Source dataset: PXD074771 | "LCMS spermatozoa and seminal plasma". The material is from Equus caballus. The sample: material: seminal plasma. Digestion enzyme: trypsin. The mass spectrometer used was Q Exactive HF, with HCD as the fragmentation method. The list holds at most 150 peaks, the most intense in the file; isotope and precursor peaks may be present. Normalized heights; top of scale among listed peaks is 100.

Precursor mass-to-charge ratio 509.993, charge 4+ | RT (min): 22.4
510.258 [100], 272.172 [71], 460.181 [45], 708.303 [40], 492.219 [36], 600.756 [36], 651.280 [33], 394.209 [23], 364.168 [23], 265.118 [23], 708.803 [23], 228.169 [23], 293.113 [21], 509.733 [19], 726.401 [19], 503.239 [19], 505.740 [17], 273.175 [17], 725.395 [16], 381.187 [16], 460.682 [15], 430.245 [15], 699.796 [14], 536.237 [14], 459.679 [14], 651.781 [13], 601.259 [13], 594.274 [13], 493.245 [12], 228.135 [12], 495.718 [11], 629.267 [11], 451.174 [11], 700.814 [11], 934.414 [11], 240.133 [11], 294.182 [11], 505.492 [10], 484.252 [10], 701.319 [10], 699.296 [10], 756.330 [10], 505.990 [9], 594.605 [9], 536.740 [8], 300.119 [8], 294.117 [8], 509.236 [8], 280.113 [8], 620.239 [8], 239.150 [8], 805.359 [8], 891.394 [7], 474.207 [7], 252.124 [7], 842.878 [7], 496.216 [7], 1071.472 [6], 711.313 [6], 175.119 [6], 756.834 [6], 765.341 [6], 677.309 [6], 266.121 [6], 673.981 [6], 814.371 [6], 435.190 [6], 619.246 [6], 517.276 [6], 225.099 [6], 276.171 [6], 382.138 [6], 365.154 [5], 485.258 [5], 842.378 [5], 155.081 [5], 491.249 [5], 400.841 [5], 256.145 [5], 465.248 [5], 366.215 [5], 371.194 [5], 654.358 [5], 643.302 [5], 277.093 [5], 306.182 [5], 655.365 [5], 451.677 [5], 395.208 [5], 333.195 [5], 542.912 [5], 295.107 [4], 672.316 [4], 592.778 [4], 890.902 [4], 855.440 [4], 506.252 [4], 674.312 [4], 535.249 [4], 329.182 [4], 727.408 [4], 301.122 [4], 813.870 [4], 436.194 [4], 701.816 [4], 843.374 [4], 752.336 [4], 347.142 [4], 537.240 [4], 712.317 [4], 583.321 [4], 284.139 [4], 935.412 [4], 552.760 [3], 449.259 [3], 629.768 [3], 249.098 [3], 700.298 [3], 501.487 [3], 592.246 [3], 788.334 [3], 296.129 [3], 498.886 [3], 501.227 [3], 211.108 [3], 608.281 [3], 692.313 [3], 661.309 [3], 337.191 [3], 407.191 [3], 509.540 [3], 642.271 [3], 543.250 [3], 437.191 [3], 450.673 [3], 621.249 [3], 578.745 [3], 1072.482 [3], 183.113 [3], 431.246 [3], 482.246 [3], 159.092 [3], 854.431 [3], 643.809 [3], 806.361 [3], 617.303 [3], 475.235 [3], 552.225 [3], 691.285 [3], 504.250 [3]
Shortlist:
#1 QKPGPEDTLHEQC[+57.0215]SPWK - 99%
Modified residues: carbamidomethylation on C13
Calculated monoisotopic mass: 2035.9422 Da
Matched intensity: 23%
Backbone bonds with an ion: 14 of 16
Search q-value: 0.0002
Protein match: Folate receptor alpha (FOLR3, F7DI80)
Location: 40-56
Species: Equus caballus
Precursor neutral mass: 2035.943 Da
Fragment ions: 333.195 is y2 | 430.245 is y3 | 517.276 is y4 | 677.309 is y5 | 805.359 is y6 | 934.414 is y7 | 1071.472 is y8 | 536.237 is y8 2+ | 592.778 is y9 2+ | 643.302 is y10 2+ | 700.814 is y11 2+ | 765.341 is y12 2+ | 813.870 is y13 2+ | 542.912 is y13 3+ | 842.378 is y14 2+ | 890.902 is y15 2+ | 594.274 is y15 3+ | 788.334 is y6-NH3 | 692.313 is y11-NH3 2+ | 756.330 is y12-H2O 2+ | 239.150 is b2-H2O | 240.133 is b2-NH3 | 337.191 is b3-NH3 | 394.209 is b4-NH3 | 475.235 is b9-NH3 2+ | 608.281 is b11-NH3 2+ | 672.316 is b12-NH3 2+ | 752.336 is b13-NH3 2+ | 505.492 is prec-H2O 4+ | 505.740 is prec-NH3 4+ | 159.092 is Imm-W | 431.246 is y3 isotope | 505.990 is prec-NH3 4+ isotope | 536.740 is y8 2+ isotope | 537.240 is y8 2+ 2nd isotope | 543.250 is y13 3+ isotope | 594.605 is y15 3+ isotope | 643.809 is y10 2+ isotope | 701.319 is y11 2+ isotope | 701.816 is y11 2+ 2nd isotope | 756.834 is y12-H2O 2+ isotope | 806.361 is y6 isotope | 814.371 is y13 2+ isotope | 842.878 is y14 2+ isotope | 843.374 is y14 2+ 2nd isotope | 935.412 is y7 isotope | 1072.482 is y8 isotope
Apparently also in the isolation window: YEAAVPDPR, 2+, precursor 509.25. Ions: 175.119 is y1 | 272.172 is y2 | 293.113 is b2 | 435.190 is b4 | 484.252 is y4 | 583.321 is y5 | 654.358 is y6 | 725.395 is y7